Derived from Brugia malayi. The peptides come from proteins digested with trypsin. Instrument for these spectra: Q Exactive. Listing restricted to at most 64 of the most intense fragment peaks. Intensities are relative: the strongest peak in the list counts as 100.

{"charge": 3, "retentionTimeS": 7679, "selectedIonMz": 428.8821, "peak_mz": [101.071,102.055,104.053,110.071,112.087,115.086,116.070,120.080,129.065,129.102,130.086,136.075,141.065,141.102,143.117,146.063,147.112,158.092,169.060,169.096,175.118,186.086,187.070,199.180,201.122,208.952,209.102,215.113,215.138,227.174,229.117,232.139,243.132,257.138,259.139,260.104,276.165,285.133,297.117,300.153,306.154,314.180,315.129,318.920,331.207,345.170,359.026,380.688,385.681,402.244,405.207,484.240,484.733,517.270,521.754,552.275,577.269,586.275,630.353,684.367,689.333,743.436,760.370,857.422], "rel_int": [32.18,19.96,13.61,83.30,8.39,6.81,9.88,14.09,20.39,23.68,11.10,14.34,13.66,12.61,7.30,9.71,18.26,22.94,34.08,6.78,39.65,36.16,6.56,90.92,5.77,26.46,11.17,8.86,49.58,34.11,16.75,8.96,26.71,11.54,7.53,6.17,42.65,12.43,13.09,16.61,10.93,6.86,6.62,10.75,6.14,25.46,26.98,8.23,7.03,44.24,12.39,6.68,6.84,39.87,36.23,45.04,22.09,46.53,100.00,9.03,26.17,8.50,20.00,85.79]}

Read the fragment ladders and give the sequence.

The neutral mass is 1283.624 Da for the 3+ precursor at m/z 428.8821.

y series read C-terminus first; origin at water plus a proton (19.018):
y1 175.118: +156.100 = R
y2 276.165: +101.047 = T
y3 405.207: +129.042 = E
y4 552.275: +147.068 = F
y5 689.333: +137.058 = H
y6 760.370: +71.037 = A
y7 857.422: +97.052 = P
From the end of the y ladder to the whole peptide (MH+): 427.21 = residues not identified by this step

Starting from a proton (1.007), the b series reads from the N-terminus:
b2 243.132: +242.125 = maybe E + L/I, or K + N; order not shown
b3 300.153: +57.021 = G

Joining the ladders at b 300.153 and y 857.422: 128.06 = Q

Putting the steps together: <242.125>GQPAHFETR. This is not a full sequence.

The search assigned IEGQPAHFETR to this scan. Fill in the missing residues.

242.125 = IE (calculated 242.127)
Its calculated mass is 1283.626 Da, and the precursor gives 1283.624.

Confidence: 0.99
Peak assignments: 101.07 [imm. Q], 102.06 [imm. E], 110.07 [imm. H], 112.09 [imm. R-NH3], 120.08 [imm. F], 141.10 [int. PA-CO], 158.09 [y1-NH3], 169.06 [int. EG-H2O], 169.10 [int. PA], 175.12 [y1], 186.09 [int. GQ], 187.07 [int. EG], 209.10 [int. AH], 215.14 [a2], 243.13 [b2], 257.14 [int. HF-CO], 259.14 [y2-NH3], 276.17 [y2], 285.13 [int. HF], 297.12 [int. EGQ-H2O], 300.15 [b3], 306.15 [int. PAH], 315.13 [int. EGQ], 345.17 [y5 2+], 380.69 [y6 2+], 405.21 [y3], 484.24 [y8-H2O 2+], 484.73 [y8-NH3 2+], 521.75 [y9 2+], 552.28 [y4], 577.27 [y10-H2O 2+], 586.28 [y10 2+], 689.33 [y5], 760.37 [y6], 857.42 [y7]
Apparently also in the isolation window: LIIDAVGR (2+, m/z 428.77): 227.17 [b2], 232.14 [y2], 331.21 [y3], 402.24 [y4], 517.27 [y5], 630.35 [y6], 743.44 [y7]